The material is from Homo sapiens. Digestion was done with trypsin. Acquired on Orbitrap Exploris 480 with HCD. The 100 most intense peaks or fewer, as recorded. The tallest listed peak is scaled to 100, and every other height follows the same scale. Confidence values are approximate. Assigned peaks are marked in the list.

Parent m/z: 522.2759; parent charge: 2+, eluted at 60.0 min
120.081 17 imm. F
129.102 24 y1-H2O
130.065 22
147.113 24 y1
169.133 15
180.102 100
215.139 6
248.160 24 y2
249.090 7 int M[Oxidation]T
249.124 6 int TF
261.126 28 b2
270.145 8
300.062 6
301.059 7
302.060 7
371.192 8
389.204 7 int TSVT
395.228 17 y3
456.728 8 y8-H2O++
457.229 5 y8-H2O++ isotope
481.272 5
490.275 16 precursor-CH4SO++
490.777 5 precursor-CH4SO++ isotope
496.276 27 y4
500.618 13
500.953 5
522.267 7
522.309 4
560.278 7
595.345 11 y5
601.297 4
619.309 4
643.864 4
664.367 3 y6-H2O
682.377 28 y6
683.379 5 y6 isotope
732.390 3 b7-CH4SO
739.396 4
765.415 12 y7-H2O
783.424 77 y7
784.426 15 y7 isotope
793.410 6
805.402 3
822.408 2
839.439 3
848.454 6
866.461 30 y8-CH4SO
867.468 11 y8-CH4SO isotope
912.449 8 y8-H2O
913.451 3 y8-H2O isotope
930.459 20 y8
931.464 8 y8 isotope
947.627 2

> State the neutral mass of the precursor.
With 1.00728 as the proton mass, (m/z − 1.00728) × 2 = 1042.537 Da.

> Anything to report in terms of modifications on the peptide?
Yes, record oxidation on M2.

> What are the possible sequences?
IM[Oxidation]TSVTFTK [high]

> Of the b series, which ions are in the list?
b2.